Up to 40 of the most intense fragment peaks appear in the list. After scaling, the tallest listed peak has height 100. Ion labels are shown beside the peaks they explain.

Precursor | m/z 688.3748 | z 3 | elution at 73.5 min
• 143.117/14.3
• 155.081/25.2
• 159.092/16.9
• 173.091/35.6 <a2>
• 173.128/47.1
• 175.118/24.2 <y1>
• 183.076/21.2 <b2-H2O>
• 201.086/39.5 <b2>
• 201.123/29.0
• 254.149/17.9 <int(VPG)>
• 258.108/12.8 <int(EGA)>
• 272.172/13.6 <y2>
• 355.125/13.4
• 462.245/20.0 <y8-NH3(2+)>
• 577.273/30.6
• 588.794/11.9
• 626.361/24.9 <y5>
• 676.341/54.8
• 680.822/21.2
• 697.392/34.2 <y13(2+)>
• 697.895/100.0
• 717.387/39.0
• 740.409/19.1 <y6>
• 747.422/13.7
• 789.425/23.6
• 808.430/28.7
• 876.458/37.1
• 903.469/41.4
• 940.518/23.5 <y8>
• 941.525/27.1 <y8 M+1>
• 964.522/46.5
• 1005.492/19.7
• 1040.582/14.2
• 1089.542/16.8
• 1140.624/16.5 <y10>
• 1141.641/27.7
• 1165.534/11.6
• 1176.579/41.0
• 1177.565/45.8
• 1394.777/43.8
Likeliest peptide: EALEGAVPGVTVSLNPEKPR (fairly high, 90%)
Chemical formula: C90H151N25O30
Theoretical neutral mass: 2062.1059 Da
Explained intensity: 29%
Bond coverage: 8 of 19
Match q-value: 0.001

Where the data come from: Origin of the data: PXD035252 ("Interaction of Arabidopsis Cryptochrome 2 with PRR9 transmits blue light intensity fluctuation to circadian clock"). Sampled organism(s): Arabidopsis thaliana. The proteins were cleaved with trypsin. Recorded with HCD fragmentation (instrument: Orbitrap Fusion Lumos).